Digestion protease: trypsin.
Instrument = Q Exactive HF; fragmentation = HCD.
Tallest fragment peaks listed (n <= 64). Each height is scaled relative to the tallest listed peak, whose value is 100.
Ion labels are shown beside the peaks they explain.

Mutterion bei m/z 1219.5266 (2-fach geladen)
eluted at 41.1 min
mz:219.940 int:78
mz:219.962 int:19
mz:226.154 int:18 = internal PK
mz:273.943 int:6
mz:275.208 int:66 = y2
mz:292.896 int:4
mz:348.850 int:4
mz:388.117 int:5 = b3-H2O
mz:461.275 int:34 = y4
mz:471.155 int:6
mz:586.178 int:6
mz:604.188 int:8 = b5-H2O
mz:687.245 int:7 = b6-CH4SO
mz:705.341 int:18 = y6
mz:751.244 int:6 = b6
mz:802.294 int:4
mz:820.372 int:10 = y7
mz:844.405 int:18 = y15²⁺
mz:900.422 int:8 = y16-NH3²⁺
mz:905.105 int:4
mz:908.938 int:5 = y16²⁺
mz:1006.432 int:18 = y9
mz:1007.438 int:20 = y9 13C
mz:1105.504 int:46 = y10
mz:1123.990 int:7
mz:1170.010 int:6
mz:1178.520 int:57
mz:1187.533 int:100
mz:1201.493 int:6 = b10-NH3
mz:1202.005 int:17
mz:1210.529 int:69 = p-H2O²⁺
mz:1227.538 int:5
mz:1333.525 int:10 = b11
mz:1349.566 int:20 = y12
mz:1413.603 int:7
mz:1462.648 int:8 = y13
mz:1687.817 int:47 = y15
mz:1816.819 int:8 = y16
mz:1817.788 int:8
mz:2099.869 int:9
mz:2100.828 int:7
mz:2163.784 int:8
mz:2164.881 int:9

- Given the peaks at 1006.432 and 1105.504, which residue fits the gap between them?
  The residue matching the gap of 99.072 is valine (V), residue mass 99.068.

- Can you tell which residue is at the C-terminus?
  Lysine, K.

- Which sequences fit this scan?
    EM[Oxidation]ETDEPKIEDVGEDEDADKK - 99%

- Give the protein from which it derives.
  Heat shock protein 83 (Hsp83, P02828), residues 235 to 255.

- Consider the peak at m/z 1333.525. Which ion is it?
  For m/z 1333.525, the assignment is b11: the first 11 residues (EMETDEPKIED), charge 1+.

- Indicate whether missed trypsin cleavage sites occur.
  Yes, 2; the enzyme did not cut after K8 and K20.

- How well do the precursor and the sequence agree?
  The error is +2.5 ppm relative to the theoretical m/z of 1219.5236.